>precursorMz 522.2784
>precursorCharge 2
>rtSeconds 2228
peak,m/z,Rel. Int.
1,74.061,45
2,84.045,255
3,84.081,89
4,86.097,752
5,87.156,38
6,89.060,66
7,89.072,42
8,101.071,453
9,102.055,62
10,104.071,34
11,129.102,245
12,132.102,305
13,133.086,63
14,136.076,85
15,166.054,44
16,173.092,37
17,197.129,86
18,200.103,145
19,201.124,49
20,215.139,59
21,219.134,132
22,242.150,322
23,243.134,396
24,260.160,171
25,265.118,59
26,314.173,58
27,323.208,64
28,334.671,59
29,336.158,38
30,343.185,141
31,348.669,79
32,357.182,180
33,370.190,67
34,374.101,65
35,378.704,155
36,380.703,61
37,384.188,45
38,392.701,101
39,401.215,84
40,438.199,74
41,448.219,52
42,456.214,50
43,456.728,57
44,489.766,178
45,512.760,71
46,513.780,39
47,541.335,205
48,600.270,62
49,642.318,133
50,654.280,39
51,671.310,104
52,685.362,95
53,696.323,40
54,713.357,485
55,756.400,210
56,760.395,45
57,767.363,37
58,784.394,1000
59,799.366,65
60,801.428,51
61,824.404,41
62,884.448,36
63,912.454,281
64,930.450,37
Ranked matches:
* IERENAAQL, probability 0.99
PTMs: none
Calculated mass: 1042.5407 Da
Precursor error: +1.5 ppm
Explained intensity: 68%
Bond coverage: 5 of 8
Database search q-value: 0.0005
Neutral mass: 1042.542 Da
Ion assignments:
| m/z | ion |
|---|---|
| 132.102 | y1+ |
| 260.160 | y2+ |
| 801.428 | y7+ |
| 401.215 | y7++ |
| 243.134 | b2+ |
| 642.318 | b5+ |
| 713.357 | b6+ |
| 357.182 | b6++ |
| 784.394 | b7+ |
| 392.701 | b7++ |
| 912.454 | b8+ |
| 456.728 | b8++ |
| 242.150 | y2-H2O+ |
| 314.173 | y3-NH3+ |
| 696.323 | b6-NH3+ |
| 348.669 | b6-NH3++ |
| 767.363 | b7-NH3+ |
| 384.188 | b7-NH3++ |
| 448.219 | b8-NH3++ |
| 215.139 | a2+ |
| 685.362 | a6+ |
| 756.400 | a7+ |
| 200.103 | AQ internal |
| 84.045 | immonium E-H2O |
| 86.097 | immonium L/I |
| 101.071 | immonium Q |
| 102.055 | immonium E |

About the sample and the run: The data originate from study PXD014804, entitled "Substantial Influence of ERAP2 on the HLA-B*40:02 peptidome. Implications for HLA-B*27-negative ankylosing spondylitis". The biological material was derived from Homo sapiens. HLA class I peptides immunopurified from 1x10^9 cells with W6/32 antibody, eluted with 1% TFA, 5 kDa filtered; Reprosil C18-Aqua capillary column, 180 min 7-40% acetonitrile gradient, Q Exactive Plus data-dependent MS/MS. Sample details: strain: HMy2.C1R transfected with HLA-B*40:02; material: B lymphoblastoid cells; extract: HLA class I-bound peptides (W6/32 immunoaffinity, acid elution). The peptides were analyzed without enzymatic digestion. Which fragmentation method? HCD.